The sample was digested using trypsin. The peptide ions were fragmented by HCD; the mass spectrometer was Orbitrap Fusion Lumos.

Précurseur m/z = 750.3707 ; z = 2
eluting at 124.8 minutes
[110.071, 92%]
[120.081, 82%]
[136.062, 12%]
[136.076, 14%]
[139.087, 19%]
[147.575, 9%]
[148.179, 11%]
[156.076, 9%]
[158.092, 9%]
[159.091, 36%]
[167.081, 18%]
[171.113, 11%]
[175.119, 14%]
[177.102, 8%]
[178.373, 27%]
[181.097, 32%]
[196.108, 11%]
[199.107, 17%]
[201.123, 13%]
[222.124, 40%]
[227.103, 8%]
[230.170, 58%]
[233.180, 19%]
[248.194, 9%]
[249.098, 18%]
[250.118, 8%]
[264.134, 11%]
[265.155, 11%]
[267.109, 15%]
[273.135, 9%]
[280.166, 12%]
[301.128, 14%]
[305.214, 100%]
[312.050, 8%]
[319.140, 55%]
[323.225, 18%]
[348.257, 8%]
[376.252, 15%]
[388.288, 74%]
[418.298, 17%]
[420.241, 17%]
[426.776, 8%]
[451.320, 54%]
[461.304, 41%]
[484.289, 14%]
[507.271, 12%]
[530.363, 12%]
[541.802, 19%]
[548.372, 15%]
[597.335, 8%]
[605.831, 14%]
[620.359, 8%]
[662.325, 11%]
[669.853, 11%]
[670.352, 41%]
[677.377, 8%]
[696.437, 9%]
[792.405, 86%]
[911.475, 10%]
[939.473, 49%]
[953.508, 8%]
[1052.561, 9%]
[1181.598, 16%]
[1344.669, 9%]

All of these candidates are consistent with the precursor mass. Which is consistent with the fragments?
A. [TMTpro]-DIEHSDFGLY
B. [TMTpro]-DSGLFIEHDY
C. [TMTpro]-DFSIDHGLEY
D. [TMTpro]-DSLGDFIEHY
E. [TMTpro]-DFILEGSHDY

Choose D, [TMTpro]-DSLGDFIEHY. Matches among the b and y ions: 1 for A, 3 for B, 1 for C, 9 for D and 1 for E.

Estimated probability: 99%
Explained peaks: 305.214 [whole tag], 110.071 [H immonium], 792.405 [b5+], 120.081 [F immonium], 319.140 [y2+], 939.473 [b6+], 420.241 [b1+], 1181.598 [b8+], 136.076 [Y immonium], 301.128 [y2-H2O+], 507.271 [b2+], 911.475 [a6+], 1052.561 [b7+], 620.359 [b3+], 677.377 [b4+]